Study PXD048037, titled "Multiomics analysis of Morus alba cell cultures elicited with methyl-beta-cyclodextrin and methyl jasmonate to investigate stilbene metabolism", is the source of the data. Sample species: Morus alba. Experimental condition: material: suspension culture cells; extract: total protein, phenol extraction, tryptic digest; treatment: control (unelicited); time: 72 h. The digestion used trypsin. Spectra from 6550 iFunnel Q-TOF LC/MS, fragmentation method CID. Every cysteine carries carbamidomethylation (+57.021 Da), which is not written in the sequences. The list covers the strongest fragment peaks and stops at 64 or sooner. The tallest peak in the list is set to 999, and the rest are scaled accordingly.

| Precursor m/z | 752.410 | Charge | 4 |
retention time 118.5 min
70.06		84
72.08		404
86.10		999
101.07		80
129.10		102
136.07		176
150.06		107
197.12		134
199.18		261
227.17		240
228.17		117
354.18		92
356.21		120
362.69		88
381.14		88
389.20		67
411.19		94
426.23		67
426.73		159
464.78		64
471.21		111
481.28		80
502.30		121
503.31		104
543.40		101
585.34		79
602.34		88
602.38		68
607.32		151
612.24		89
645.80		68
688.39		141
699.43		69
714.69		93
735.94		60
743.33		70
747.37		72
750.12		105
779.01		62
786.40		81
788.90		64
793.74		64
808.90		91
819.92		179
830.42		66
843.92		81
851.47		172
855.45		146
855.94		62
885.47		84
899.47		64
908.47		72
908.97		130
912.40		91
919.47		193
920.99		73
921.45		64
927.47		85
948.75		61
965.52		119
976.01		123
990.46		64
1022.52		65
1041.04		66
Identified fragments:
* 70.06 = imm P
* 72.08 = imm V
* 86.10 = imm L/I
* 136.07 = imm Y
* 199.18 = a2+
* 227.17 = b2+
* 356.21 = b3+
* 426.23 = y7++
* 502.30 = y4+
* 688.39 = y6+
* 819.92 = y15++
* 851.47 = y7+
* 855.45 = y16++
* 919.47 = y17++
* 976.01 = y18++
Sequence: LLEPVYLVEIQAPEQALGGIYSVLNQK with a sodium ion in place of a proton (+21.982 Da) (unlocalised)
ID confidence: tentative
Alternatives: n/a
Precursor neutral mass: 3005.611 Da